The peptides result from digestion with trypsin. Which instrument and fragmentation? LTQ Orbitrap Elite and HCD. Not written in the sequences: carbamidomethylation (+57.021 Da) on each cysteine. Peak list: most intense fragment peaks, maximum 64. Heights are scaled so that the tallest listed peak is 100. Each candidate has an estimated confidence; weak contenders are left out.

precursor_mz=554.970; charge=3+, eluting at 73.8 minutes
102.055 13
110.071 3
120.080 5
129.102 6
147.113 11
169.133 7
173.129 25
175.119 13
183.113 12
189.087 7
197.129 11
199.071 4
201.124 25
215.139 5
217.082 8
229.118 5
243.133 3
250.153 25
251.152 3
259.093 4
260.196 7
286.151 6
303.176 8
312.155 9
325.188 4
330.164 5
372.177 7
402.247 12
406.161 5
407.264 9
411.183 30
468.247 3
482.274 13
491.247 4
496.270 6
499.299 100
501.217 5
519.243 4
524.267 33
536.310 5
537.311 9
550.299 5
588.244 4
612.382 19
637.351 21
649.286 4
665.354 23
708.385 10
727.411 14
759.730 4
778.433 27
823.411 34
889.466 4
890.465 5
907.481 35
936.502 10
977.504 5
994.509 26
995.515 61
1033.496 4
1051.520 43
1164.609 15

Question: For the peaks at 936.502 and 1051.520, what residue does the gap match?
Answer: A difference of 115.018 is observed; it matches aspartate (D), residue mass 115.027.

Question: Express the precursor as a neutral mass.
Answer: Applying (m/z − 1.00728) × 3 yields 1661.888 Da.

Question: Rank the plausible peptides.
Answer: CLHLIADLDIPVQR (99%)

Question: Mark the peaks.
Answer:
110.071 → Imm-H
169.133 → int(PV-CO)
175.119 → y1+
197.129 → int(PV)
201.124 → int(DL-CO)
229.118 → int(DL)
250.153 → y4++
251.152 → int(LH)
286.151 → y2-NH3+
303.176 → y2+
325.188 → int(PVQ)
402.247 → y3+
411.183 → b3+
482.274 → y4-NH3+
496.270 → a4+
499.299 → y4+
524.267 → b4+
612.382 → y5+
637.351 → b5+
708.385 → b6+
727.411 → y6+
823.411 → b7+
936.502 → b8+
1051.520 → b9+
1164.609 → b10+